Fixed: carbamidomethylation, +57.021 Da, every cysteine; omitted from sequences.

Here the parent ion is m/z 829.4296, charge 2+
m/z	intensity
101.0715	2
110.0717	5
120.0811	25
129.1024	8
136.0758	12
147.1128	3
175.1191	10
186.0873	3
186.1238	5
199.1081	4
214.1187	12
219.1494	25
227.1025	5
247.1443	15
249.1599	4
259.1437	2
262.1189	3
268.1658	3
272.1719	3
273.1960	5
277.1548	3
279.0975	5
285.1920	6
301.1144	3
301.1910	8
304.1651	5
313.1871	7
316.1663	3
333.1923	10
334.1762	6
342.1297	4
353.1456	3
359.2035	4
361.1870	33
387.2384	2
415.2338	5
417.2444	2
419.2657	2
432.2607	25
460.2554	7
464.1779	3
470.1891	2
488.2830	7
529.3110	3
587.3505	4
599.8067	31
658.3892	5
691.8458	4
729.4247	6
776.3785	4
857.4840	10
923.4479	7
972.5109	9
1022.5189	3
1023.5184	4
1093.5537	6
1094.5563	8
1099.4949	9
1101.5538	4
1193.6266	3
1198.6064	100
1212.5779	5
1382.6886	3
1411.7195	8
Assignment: FVGGVPEDQAAVALER
Reliability: 99%
Alternatives: none close
Modifications: none; Elemental formula: C73H116N20O24; Precursor mass error: -1.5 ppm; Bonds covered: 13 of 15; Protein match: Agrin (AGRN, O00468); Location: 1494-1509; Measured neutral mass: 1656.845 Da; Stretches of unproven order: F1-V2, L14-E15
Assigned peaks: 101.0715 imm(Q), 120.0811 imm(F), 175.1191 y1, 199.1081 internal-PE-CO, 214.1187 internal-VGG, 219.1494 a2, 227.1025 internal-PE, 247.1443 b2, 304.1651 b3, 313.1871 internal-VGGV, 333.1923 a4, 342.1297 internal-PED, 361.1870 b4, 417.2444 y3, 432.2607 a5, 460.2554 b5, 470.1891 internal-PEDQ, 488.2830 y4, 587.3505 y5, 599.8067 y11++, 658.3892 y6, 729.4247 y7, 857.4840 y8, 972.5109 y9, 1101.5538 y10, 1198.6064 y11, 1411.7195 y14

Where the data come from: organism=Homo sapiens. Sample conditions: material: kidney tissue; method: LC-MS/MS, Q Exactive HF. Fragmented using HCD.